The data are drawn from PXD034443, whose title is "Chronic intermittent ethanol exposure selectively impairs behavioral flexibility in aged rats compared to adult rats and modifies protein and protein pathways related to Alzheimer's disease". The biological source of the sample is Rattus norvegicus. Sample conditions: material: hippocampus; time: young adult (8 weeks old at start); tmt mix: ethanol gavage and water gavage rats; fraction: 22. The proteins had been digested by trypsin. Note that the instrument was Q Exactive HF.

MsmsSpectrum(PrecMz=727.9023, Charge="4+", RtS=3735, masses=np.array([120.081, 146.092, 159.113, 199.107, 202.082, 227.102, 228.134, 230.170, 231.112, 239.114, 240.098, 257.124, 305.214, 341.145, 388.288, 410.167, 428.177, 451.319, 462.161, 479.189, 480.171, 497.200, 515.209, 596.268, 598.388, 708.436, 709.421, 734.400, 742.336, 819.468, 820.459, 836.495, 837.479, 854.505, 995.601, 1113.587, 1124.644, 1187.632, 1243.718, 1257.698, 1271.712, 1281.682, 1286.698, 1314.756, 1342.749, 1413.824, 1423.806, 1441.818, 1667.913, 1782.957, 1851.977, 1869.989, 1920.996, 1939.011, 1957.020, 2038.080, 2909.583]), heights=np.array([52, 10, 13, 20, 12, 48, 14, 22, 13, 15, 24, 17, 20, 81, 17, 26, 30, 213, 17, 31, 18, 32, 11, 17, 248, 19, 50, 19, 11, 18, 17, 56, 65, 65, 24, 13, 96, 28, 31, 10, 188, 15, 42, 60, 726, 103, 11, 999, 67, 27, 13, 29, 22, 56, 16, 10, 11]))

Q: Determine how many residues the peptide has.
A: The peptide has 17 residues.

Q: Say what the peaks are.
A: {"F immonium": 120.08, "internal-PE-CO": 199.11, "internal-NS": 202.08, "internal-PE": 227.10, "internal-VQ": 228.13, "internal-QQ": 257.12, "intact tag": 305.21, "internal-PEN": 341.15, "internal-PENS": 428.18, "y1": 451.32, "internal-PENSS": 515.21, "y2": 598.39, "y3-H2O": 708.44, "y3-NH3": 709.42, "y4-H2O": 836.50, "y4-NH3": 837.48, "y4": 854.51, "b3": 995.60, "b4": 1124.64, "a5": 1243.72, "b5": 1271.71, "a6": 1314.76, "b6": 1342.75, "a7": 1413.82, "b7-H2O": 1423.81, "b7": 1441.82, "b9": 1667.91, "b11-NH3": 1851.98}

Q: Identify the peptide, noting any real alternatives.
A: (+304.21)-EK(+304.21)EEFAVPENSSVQQFK(+304.21)
Reliability: 0.99

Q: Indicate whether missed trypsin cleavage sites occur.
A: 1 (after K2).

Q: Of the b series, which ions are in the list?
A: b3, b4, b5, b6, b7 and b9.

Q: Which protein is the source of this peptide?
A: Ubiquilin-1 (Ubqln1, Q9JJP9), residues 37 to 53.